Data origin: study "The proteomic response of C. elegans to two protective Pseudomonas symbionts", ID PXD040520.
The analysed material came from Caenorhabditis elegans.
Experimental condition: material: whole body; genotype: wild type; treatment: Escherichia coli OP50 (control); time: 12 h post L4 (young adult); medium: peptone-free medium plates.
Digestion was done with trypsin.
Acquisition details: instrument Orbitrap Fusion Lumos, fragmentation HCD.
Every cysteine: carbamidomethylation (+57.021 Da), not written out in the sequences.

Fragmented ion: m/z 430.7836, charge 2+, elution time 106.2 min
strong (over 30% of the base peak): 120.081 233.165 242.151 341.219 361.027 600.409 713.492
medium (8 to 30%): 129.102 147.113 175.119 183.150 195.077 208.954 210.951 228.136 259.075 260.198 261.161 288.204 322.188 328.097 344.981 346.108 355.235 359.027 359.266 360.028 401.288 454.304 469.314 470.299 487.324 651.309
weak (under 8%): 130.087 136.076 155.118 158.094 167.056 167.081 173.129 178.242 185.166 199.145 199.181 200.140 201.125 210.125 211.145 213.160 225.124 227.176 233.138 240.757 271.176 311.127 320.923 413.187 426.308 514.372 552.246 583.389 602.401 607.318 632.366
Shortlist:
* FLIQVIK | 0.99
Cleavages seen: 6 of 6 | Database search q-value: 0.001 | From protein: EF-hand domain-containing protein (CELE_T03F1.11, P91423) | Protein positions: 51-57 | Taxon: Caenorhabditis elegans | Observed mass: 859.553 Da
Fragment ions: 120.081 is F immonium | 129.102 is y1-H2O+ | 130.087 is y1-NH3+ | 147.113 is y1+ | 185.166 is int. VI-CO | 199.181 is int. LI-CO | 200.140 is int. QV-CO | 213.160 is int. VI | 227.176 is int. LI | 228.136 is int. QV | 233.165 is a2+ | 242.151 is int. IQ | 260.198 is y2+ | 261.161 is b2+ | 341.219 is int. IQV | 355.235 is int. LIQ | 359.266 is y3+ | 454.304 is int. LIQV | 469.314 is y4-H2O+ | 470.299 is y4-NH3+ | 487.324 is y4+ | 583.389 is y5-NH3+ | 600.409 is y5+ | 713.492 is y6+